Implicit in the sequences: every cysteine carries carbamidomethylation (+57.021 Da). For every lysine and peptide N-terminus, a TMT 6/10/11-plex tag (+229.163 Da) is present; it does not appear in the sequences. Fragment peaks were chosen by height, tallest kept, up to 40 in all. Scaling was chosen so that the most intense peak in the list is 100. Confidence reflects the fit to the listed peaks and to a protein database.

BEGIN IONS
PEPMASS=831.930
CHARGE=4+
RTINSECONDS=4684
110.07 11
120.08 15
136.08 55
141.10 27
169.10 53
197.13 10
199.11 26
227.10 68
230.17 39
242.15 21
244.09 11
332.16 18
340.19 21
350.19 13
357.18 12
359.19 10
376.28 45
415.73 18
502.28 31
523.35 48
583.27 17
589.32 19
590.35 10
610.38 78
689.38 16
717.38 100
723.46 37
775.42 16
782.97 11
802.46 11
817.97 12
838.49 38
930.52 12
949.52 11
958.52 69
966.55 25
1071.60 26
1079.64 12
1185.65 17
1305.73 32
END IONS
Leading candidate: SGQSQLQLNSTDAEPAYPEIQDLSFK
Confidence in the match: 99%
Alternatives: none close
PTMs: only the fixed ones
Elemental formula: C140[13C]8H232N34[15N]2O50
Calculated mass: 3323.6927 Da
Share of listed intensity explained: 89%
Protein match: GH05406p (mRpS30, Q9VXP3)
Residues the ladder does not order: S1-Q3, L6-Q7, S10-Y17, P18-E19
Peak labels: 120.08: imm. F; 136.08: imm. Y; 141.10: internal PA-CO; 169.10: internal PA; 199.11: internal EP-CO; 227.10: internal EP; 230.17: tag ion; 242.15: internal QL; 244.09: internal QD; 332.16: internal PAY; 340.19: internal PEI; 357.18: internal IQD; 376.28: y(1); 502.28: b(3); 523.35: y(2); 583.27: internal PEIQD; 589.32: b(4); 610.38: y(3); 689.38: a(5); 717.38: b(5); 723.46: y(4); 838.49: y(5); 930.52: a(7); 949.52: y(6)-NH3; 958.52: b(7); 966.55: y(6); 1071.60: b(8); 1079.64: y(7); 1185.65: b(9); 1305.73: y(9)

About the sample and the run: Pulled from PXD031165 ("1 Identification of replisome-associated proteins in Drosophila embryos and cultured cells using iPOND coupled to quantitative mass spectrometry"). The specimen is from Drosophila melanogaster. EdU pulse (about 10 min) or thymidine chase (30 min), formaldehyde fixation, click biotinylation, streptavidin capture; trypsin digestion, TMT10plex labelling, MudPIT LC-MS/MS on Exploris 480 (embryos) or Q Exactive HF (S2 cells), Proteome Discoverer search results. Sample details: extract: iPOND streptavidin pull-down of EdU-labelled nascent chromatin; multiplexed conditions: EdU pulse and thymidine chase replicates. The proteins had been digested by trypsin. Fragmentation used: HCD.